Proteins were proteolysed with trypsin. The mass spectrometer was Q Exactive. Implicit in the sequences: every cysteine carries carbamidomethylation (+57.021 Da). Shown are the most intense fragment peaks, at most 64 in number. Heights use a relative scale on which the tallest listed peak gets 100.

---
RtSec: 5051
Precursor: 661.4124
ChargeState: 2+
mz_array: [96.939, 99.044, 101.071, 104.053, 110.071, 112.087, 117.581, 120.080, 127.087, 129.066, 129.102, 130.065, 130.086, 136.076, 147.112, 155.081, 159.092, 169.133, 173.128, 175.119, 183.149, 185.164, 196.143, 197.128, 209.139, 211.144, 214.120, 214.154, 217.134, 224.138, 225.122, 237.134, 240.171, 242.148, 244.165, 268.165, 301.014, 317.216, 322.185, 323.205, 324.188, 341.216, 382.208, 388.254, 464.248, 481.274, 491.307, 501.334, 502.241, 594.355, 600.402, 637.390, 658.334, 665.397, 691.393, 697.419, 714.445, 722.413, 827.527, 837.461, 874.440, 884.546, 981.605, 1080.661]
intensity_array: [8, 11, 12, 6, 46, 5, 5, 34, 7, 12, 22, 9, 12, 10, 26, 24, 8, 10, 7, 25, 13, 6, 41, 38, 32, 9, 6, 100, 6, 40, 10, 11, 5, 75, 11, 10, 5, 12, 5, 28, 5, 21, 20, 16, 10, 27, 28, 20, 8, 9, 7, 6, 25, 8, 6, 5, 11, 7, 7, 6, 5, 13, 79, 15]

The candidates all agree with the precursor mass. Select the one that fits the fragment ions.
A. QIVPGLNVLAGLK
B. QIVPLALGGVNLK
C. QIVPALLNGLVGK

Choice A (QIVPGLNVLAGLK).

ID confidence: near certain
Matched peaks: 101.07 (a(1)) | 127.09 (internal PG-CO) | 129.07 (internal AG) | 129.10 (y(1)-H2O) | 130.09 (y(1)-NH3) | 147.11 (y(1)) | 155.08 (internal PG) | 169.13 (internal VP-CO) | 197.13 (internal VP) | 214.15 (a(2)) | 224.14 (b(2)-H2O) | 225.12 (b(2)-NH3) | 242.15 (b(2)) | 268.17 (internal PGL) | 317.22 (y(3)) | 323.21 (b(3)-H2O) | 324.19 (b(3)-NH3) | 341.22 (b(3)) | 382.21 (internal PGLN) | 388.25 (y(4)) | 481.27 (internal PGLNV) | 491.31 (y(10)²⁺) | 501.33 (y(5)) | 594.36 (internal PGLNVL) | 600.40 (y(6)) | 697.42 (y(7)-NH3) | 714.45 (y(7)) | 722.41 (b(7)) | 827.53 (y(8)) | 884.55 (y(9)) | 981.61 (y(10)) | 1080.66 (y(11))